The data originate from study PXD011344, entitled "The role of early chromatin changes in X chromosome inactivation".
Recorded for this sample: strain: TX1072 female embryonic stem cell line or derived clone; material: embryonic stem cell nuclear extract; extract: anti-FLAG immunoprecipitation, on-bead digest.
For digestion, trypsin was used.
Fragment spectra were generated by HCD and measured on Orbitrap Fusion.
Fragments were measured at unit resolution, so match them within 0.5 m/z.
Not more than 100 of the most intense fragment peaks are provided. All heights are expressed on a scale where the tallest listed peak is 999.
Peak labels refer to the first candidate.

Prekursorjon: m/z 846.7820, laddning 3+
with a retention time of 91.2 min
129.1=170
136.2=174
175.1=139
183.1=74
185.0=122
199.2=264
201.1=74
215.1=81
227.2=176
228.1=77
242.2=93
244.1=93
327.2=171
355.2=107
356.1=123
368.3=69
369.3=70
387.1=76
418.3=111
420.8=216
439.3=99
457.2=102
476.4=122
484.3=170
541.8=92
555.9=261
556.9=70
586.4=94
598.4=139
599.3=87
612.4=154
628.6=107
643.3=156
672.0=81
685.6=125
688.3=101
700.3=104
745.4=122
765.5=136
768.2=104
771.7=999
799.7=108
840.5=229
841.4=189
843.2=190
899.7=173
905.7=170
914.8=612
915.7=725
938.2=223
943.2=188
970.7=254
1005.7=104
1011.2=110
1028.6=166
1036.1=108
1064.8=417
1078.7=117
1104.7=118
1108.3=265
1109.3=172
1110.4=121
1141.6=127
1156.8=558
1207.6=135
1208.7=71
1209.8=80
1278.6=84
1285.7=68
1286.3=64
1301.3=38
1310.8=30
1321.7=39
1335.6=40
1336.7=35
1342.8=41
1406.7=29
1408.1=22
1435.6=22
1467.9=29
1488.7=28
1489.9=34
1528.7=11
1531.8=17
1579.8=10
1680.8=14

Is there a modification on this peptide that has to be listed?
Modifications to report: none.

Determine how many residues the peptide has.
Residue count: 23.

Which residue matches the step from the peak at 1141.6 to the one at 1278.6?
Measured gap 137.0 versus residue mass 137.1: a match to histidine (H).

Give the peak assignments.
mz,ion
175.1,y1
199.2,a2
227.2,b2
457.2,y3-NH3 or y8(2+)
745.4,y13(2+)
771.7,y21(3+)
914.8,y16(2+)
970.7,y17-H2O(2+)
1028.6,y9
1036.1,y18(2+)
1064.8,y19(2+)
1108.3,y20(2+)
1141.6,y10
1156.8,y21(2+)
1278.6,y11
1488.7,y13

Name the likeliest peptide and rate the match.
LLPSGLEPDQPLHLDVEGGPLWR (almost certain)

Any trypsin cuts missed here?
None present.

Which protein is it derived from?
Centrosomal protein of 68 kDa (Cep68, Q3ULV4), residues 29 to 51.